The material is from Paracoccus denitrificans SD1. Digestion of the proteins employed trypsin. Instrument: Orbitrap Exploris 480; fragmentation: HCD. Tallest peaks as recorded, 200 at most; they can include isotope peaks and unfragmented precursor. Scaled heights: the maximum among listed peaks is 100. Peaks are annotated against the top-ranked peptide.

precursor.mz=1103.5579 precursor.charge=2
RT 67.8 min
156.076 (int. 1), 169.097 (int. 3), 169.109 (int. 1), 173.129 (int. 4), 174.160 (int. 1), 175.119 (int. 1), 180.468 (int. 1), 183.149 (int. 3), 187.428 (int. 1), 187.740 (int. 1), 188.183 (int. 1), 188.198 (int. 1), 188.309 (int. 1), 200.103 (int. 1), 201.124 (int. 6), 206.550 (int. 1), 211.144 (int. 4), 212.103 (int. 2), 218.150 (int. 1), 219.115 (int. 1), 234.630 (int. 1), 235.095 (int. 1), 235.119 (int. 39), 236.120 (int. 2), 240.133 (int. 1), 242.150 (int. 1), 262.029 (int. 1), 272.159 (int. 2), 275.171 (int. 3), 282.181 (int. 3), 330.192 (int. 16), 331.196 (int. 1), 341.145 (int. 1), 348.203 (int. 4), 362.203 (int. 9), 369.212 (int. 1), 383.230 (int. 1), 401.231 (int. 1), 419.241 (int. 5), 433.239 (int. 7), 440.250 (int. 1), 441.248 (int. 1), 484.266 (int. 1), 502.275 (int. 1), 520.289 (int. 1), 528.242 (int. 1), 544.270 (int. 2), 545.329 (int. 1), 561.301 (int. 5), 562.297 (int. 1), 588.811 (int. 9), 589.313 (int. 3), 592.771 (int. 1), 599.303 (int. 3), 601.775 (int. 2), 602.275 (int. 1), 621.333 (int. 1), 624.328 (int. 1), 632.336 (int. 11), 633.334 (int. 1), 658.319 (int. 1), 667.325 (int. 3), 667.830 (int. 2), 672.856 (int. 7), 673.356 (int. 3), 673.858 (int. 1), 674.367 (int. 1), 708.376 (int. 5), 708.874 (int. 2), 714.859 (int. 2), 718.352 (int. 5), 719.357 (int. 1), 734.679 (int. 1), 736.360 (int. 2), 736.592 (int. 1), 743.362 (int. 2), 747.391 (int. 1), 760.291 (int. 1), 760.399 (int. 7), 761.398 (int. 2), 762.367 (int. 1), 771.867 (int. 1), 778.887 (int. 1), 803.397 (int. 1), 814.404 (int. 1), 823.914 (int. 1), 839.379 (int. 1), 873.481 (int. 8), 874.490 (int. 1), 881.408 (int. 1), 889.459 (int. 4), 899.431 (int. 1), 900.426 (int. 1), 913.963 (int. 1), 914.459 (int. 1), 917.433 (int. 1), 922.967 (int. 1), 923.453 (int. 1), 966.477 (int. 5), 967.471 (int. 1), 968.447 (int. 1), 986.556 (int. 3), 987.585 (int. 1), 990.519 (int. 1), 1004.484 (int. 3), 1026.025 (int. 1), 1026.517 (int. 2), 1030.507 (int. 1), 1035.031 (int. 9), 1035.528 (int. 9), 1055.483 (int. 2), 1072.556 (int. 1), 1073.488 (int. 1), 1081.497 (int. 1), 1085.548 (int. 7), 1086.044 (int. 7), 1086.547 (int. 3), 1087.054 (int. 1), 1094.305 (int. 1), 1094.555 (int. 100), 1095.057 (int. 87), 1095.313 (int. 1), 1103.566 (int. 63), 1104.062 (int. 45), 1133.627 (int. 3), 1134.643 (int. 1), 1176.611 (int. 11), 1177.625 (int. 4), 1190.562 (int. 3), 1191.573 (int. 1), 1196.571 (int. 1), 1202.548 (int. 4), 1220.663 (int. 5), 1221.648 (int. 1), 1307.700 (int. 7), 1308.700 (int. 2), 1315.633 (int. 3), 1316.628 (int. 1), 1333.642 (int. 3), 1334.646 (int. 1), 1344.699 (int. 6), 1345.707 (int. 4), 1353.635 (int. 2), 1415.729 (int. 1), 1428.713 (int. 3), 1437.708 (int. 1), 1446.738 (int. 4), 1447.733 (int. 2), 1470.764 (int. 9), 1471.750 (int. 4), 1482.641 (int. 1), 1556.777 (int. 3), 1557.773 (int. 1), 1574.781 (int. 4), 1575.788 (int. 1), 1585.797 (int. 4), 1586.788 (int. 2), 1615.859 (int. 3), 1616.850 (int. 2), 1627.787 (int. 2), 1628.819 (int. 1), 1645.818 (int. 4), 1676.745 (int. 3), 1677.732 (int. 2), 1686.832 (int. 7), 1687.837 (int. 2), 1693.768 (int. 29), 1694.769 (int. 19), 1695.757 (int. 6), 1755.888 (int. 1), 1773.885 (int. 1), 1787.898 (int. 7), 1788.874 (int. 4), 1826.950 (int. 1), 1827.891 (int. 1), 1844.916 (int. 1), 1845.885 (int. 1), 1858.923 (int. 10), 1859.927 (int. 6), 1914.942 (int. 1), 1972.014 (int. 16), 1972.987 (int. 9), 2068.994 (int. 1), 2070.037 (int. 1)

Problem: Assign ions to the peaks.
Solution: 1094.555 -> precursor-H2O 2+ | 1095.057 -> precursor-H2O 2+ isotope | 1103.566 -> precursor 2+ | 1104.062 -> precursor 2+ isotope | 235.119 -> b2 | 330.192 -> b3-H2O | 1972.014 -> y19 | 632.336 -> y7 | 1858.923 -> y18 | 1035.031 -> y20 2+ | 1470.764 -> y14 | 1035.528 -> y20 2+ isotope | 362.203 -> y4 | 873.481 -> y9 | 760.399 -> y8 | 1307.700 -> y13 | 1686.832 -> y16 | 433.239 -> y5 | 1787.898 -> y17 | 201.124 -> y2-NH3 | 1859.927 -> y18 isotope | 718.352 -> b7-H2O | 1220.663 -> y12 | 419.241 -> b4 | 966.477 -> b18 2+ | 561.301 -> y6 | 1585.797 -> y15 | 1446.738 -> b13 | 1202.548 -> b11-H2O | 211.144 -> int(PL) | 348.203 -> b3 | 1574.781 -> b14 | 1645.818 -> b15 | 282.181 -> int(PLA) | 1556.777 -> b14-H2O | 986.556 -> y10 | 1133.627 -> y11 | 183.149 -> int(PL-CO) | 1428.713 -> b13-H2O | 1333.642 -> b12 | 275.171 -> y3 | 667.325 -> b12 2+ | 599.303 -> int(PLATTD) | 1315.633 -> b12-H2O | 714.859 -> b13-H2O 2+ | 1308.700 -> y13 isotope | 736.360 -> b7 | 1447.733 -> b13 isotope | 743.362 -> y8-NH3 | 1026.517 -> y20-NH3 2+ | 761.398 -> y8 isotope | 1055.483 -> b10-H2O | 236.120 -> b2 isotope | 1687.837 -> y16 isotope | 601.775 -> b11-H2O 2+ | 544.270 -> y6-NH3 | 667.830 -> b12 2+ isotope | 1586.788 -> y15 isotope | 1627.787 -> b15-H2O | 814.404 -> b15-H2O 2+ | 1026.025 -> y20-H2O 2+ | 913.963 -> b17-H2O 2+ | 899.431 -> b8 | 1755.888 -> b16-H2O | 401.231 -> b4-H2O | 1557.773 -> b14-H2O isotope | 200.103 -> int(QA) | 1844.916 -> b17 | 1827.891 -> b17-NH3 | 968.447 -> b9-H2O | 719.357 -> b7-H2O isotope | 633.334 -> y7 isotope | 218.150 -> y2 | 520.289 -> b5 | 1073.488 -> b10 | 1334.646 -> b12 isotope | 383.230 -> int(PLAT) | 1575.788 -> b14 isotope | 242.150 -> int(LQ) | 1773.885 -> b16 | 1316.628 -> b12-H2O isotope | 621.333 -> b6 | 874.490 -> y9 isotope | 331.196 -> b3-H2O isotope | 1914.942 -> b18-NH3 | 922.967 -> b17 2+ | 602.275 -> b11-H2O 2+ isotope | 778.887 -> b14-H2O 2+ | 914.459 -> b17-H2O 2+ isotope | 1628.819 -> b15-NH3 | 658.319 -> b12-H2O 2+ | 441.248 -> int(LQAQ) | 881.408 -> b8-H2O | 528.242 -> b10-H2O 2+ | 1030.507 -> b20 2+ | 900.426 -> b8 isotope | 502.275 -> b5-H2O

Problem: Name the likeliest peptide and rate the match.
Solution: HPLATTDYSSFLLQAQASGAK, probability 99%